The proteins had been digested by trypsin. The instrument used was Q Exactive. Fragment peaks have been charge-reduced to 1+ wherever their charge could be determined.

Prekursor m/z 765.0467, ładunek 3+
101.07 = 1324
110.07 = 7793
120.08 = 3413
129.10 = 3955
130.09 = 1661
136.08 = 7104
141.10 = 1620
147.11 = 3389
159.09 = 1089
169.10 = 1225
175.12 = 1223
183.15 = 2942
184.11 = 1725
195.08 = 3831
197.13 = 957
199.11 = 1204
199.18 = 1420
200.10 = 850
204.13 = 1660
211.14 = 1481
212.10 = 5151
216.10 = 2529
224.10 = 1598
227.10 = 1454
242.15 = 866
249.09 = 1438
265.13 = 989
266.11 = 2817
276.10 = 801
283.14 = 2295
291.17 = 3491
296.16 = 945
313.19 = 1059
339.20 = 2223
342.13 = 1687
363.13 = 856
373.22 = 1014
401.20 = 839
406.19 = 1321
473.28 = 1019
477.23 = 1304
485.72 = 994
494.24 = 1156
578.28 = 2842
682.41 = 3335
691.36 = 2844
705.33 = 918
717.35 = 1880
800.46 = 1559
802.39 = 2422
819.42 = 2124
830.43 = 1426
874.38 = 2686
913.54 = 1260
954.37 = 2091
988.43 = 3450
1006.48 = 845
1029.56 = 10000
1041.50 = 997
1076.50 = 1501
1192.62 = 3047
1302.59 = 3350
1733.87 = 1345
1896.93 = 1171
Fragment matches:
- y1, 147.11
- y2, 204.13
- y3, 291.17
- y4, 406.19
- y5, 477.23
- y6, 578.28
- y7, 691.36
- y8, 819.42
- y10, 1029.56
- y11, 1192.62
- y16, 1733.87
- y17, 1896.93
- b2, 212.10
- b3, 283.14
- b9, 988.43
- y1-H2O, 129.10
- y1-NH3, 130.09
- y8-NH3, 802.39
- b2-NH3, 195.08
- b3-H2O, 265.13
- b3-NH3, 266.11
- b9-H2O^2, 485.72
- a2, 184.11
- internal PA-CO, 141.10
- internal PA, 169.10
- internal PI-CO, 183.15
- internal PI, 211.14
- internal IQ, 242.15
- internal PIQ, 339.20
- imm. Q, 101.07
- imm. H, 110.07
- imm. F, 120.08
- imm. Y, 136.08
What it could be: {"NPANYSGFHLYPIQLTADSGK": "99%"}
Chemical formula: C104H153N27O32 | Monoisotopic mass: 2292.1175 Da | Mass error: +0.3 ppm | Explained intensity: 68% | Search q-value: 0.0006 | Residues whose order the peaks leave open: N1-P2, S6-H9, P12-I13